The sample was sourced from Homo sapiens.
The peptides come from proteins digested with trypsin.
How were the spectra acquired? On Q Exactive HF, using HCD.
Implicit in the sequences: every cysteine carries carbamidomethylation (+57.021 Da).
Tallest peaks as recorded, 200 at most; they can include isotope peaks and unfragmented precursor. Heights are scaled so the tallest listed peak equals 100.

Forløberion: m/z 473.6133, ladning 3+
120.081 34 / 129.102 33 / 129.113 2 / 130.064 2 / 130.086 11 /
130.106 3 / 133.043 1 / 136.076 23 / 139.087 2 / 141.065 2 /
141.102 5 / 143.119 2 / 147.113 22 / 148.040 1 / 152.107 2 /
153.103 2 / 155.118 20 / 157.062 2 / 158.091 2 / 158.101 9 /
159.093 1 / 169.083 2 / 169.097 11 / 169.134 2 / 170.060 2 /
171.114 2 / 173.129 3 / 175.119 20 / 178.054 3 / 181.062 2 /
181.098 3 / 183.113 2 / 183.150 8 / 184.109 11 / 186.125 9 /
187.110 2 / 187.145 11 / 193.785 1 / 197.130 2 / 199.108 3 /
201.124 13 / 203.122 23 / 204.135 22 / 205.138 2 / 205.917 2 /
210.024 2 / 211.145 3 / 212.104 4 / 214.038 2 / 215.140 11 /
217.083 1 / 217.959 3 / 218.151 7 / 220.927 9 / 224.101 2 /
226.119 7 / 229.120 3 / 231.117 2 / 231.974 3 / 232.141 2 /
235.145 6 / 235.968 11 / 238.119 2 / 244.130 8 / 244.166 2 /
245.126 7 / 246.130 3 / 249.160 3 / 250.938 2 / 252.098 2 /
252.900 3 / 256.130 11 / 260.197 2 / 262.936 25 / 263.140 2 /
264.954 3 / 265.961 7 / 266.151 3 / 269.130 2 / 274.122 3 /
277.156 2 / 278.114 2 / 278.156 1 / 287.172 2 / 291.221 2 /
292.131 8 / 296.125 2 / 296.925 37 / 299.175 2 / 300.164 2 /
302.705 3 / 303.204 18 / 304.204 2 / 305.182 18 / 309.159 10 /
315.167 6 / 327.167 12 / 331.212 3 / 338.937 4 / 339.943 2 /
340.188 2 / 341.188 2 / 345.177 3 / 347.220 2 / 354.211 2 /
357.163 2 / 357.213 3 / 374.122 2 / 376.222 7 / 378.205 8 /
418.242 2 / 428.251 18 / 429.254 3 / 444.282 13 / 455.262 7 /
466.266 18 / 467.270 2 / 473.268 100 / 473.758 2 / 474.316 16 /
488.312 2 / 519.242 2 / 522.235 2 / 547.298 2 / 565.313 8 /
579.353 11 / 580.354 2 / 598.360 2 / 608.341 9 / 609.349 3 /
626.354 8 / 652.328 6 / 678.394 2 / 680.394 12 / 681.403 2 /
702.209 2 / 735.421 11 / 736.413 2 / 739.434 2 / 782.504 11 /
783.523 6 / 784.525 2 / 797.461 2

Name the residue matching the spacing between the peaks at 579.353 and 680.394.
Gap: 101.041 | Match: threonine (T) | Residue mass: 101.048

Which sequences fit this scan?
KDIAPTLTLYVGK
P(correct): 0.99
Runners-up: nothing close

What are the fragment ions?
129.102 = y1-H2O | 130.086 = y1-NH3 | 136.076 = imm(Y) | 147.113 = y1 | 152.107 = y3²⁺ | 186.125 = y2-H2O | 187.110 = y2-NH3 | 204.135 = y2 | 205.138 = y2 M+1 | 226.119 = b2-H2O | 244.130 = b2 | 303.204 = y3 | 304.204 = y3 M+1 | 340.188 = b3-NH3 | 357.213 = b3 | 376.222 = int(LYV) | 378.205 = int(TLY) | 428.251 = b4 | 429.254 = b4 M+1 | 466.266 = y4 | 467.270 = y4 M+1 | 579.353 = y5 | 580.354 = y5 M+1 | 598.360 = a6 | 608.341 = b6-H2O | 609.349 = b6-H2O M+1 | 626.354 = b6 | 680.394 = y6 | 681.403 = y6 M+1 | 739.434 = b7

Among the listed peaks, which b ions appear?
b2, b3, b4, b6 and b7.

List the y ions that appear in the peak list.
y1, y2, y3, y4, y5 and y6.

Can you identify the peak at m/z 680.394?
m/z 680.394: y6, the last 6 residues (TLYVGK), charge 1+.